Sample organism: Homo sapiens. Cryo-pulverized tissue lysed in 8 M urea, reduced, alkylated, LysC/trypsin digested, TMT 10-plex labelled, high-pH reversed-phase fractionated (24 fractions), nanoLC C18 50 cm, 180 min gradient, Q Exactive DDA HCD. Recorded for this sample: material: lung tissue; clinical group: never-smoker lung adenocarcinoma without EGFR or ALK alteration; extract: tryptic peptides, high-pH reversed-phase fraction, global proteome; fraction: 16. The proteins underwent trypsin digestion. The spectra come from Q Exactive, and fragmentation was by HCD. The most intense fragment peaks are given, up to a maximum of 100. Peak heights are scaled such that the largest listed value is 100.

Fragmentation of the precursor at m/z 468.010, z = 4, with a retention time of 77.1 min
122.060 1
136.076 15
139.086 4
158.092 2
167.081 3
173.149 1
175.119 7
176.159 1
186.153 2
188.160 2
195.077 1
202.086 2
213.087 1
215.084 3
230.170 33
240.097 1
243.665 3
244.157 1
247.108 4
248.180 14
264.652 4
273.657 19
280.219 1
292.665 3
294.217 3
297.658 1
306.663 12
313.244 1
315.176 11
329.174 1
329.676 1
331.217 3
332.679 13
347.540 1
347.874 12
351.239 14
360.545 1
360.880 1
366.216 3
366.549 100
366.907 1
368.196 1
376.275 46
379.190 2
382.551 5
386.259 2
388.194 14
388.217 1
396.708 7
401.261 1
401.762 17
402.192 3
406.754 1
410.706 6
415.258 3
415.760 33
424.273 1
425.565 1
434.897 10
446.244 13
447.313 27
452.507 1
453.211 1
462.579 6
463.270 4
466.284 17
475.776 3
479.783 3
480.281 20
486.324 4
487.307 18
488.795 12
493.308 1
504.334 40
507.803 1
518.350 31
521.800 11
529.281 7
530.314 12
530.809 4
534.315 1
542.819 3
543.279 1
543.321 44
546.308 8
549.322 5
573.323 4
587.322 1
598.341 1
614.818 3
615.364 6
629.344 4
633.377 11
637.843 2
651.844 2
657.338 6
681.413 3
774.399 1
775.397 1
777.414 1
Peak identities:
376.275	y1 +K[+229.1629]
504.334	y2 +Q
633.377	y3 +E
294.217	b1++ +[+229.1629]-K[+229.1629]
351.239	b2++ +N
415.760	b3++ +E
486.324	y2-H2O
487.307	y2-NH3
244.157	y2-NH3++
615.364	y3-H2O
406.754	b3-H2O++
230.170	tag ion
Peptide: [+229.1629]-K[+229.1629]NEQM[+15.9949]MEQK[+229.1629] (65%); [+229.1629]-K[+229.1629]NEQMM[+15.9949]EQK[+229.1629] (35%)
The site of the modification is ambiguous.
Source protein: Guanylate-binding protein 1 (GBP1, P32455)
Protein's organism: Homo sapiens
Neutral mass: 1868.011 Da